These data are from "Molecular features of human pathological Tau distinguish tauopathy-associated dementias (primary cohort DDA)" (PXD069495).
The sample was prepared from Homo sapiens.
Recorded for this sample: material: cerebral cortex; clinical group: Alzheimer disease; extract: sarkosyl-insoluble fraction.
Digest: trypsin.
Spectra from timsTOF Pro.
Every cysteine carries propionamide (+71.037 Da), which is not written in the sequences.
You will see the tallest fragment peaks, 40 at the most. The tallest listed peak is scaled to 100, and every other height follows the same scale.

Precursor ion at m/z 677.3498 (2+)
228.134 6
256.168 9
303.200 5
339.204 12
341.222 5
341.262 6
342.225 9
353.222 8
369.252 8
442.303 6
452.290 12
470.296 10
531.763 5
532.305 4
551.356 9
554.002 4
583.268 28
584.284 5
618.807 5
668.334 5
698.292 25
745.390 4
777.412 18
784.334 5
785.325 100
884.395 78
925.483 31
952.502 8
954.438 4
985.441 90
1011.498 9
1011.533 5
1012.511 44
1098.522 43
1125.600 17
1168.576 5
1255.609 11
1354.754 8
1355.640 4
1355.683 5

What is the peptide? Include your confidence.
VGVLTVSDSCFR [0.99]

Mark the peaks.
785.325 y6 | 985.441 y8 | 884.395 y7 | 1098.522 y9 | 583.268 y4 | 698.292 y5 | 452.290 b5-H2O | 470.296 b5 | 551.356 b6-H2O | 256.168 b3 | 369.252 b4 | 442.303 a5 | 618.807 y11-H2O^2 | 668.334 prec-H2O^2